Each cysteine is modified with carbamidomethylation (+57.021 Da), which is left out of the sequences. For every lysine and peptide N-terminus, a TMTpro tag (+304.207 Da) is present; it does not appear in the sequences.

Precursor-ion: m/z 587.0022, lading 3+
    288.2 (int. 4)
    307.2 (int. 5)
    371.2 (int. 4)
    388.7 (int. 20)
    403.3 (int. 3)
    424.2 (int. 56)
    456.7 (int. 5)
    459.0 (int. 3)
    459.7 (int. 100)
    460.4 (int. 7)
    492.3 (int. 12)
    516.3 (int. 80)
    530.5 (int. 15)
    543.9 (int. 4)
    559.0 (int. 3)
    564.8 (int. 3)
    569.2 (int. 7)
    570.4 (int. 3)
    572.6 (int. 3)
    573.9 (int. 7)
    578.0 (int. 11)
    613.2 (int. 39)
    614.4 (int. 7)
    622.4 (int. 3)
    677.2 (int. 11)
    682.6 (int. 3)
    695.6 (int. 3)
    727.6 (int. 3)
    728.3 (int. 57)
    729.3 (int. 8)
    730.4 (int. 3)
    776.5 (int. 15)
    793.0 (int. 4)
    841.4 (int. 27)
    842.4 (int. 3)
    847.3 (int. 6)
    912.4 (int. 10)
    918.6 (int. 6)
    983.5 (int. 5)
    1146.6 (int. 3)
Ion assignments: 288.2: y2, 307.2: y5++, 388.7: b5++, 403.3: y3, 424.2: b6++, 456.7: y8++, 459.7: b7++, 492.3: y9++, 516.3: y4 or b8++, 564.8: b9-H2O++, 573.9: b9++, 613.2: y5, 614.4: y5 isotope, 622.4: b10++, 677.2: b4, 728.3: y6, 729.3: y6 isotope, 776.5: b5, 793.0: b13++, 841.4: y7, 842.4: y7 isotope, 847.3: b6, 912.4: y8, 918.6: b7, 983.5: y9, 1146.6: b9
Interpretation: VSDAVAALDPLDLR
Estimated probability: 99%
Mods: only the fixed ones | Error: -0.0 ppm | Share of listed intensity explained: 87% | Bonds covered: 10 of 13 | Protein: Myomesin-2 (MYOM2, P54296) | Residues: 471-484 | Organism: Homo sapiens | Measured neutral mass: 1757.985 Da

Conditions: The sample was sourced from Homo sapiens. FASP tryptic digestion, TMTpro 16-plex or TMT 10-plex labelling, basic reversed-phase prefractionation into 10 concatenated fractions, nanoLC on C18 Orbitrap Fusion Lumos, data-dependent SPS-MS3 reporter quantitation. Protease used: trypsin. Fragmentation by CID; spectra measured on Orbitrap Fusion Lumos. Low-resolution MS/MS; allow 0.5 m/z on fragment masses.